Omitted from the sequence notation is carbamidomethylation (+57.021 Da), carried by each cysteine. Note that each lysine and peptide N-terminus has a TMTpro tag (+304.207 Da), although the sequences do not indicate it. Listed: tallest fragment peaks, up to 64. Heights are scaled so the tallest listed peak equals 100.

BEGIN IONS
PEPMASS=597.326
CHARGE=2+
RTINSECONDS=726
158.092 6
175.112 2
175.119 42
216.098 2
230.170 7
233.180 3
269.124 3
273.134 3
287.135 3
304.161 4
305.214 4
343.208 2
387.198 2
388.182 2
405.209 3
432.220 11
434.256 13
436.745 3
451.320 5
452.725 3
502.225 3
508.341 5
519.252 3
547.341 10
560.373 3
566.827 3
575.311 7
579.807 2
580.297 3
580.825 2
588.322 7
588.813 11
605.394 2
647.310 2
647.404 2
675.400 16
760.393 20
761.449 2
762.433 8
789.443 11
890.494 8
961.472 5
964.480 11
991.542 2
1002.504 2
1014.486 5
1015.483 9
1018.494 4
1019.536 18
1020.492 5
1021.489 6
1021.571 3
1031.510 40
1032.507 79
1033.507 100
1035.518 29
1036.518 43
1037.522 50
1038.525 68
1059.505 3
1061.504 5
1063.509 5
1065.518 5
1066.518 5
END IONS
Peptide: ELQNTER
Confidence: confident
PTMs: only the fixed ones; Theoretical neutral mass: 1192.6373 Da; Bonds covered: 6 of 6; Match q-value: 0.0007; Taxon: Mus musculus; Observed mass: 1192.637 Da; Stretches of unproven order: none
Annotation: [(175.119, "y1"), (760.393, "y6"), (1019.536, "b6"), (675.400, "b3"), (434.256, "b1"), (588.813, "p-NH3^2"), (789.443, "b4"), (547.341, "b2"), (890.494, "b5"), (588.322, "p-H2O^2"), (158.092, "y1-NH3"), (304.161, "y2"), (305.214, "cleaved tag"), (502.225, "y4-NH3"), (405.209, "y3"), (519.252, "y4"), (287.135, "y2-NH3"), (647.310, "y5"), (388.182, "y3-NH3"), (991.542, "a6"), (647.404, "a3"), (761.449, "a4"), (1002.504, "b6-NH3"), (387.198, "y3-H2O")]

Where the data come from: organism=Mus musculus. Recorded for this sample: extract: streptavidin-enriched biotinylated proteins; fraction: fraction 1. Proteolytic enzyme: trypsin. Peptide fragmentation: HCD.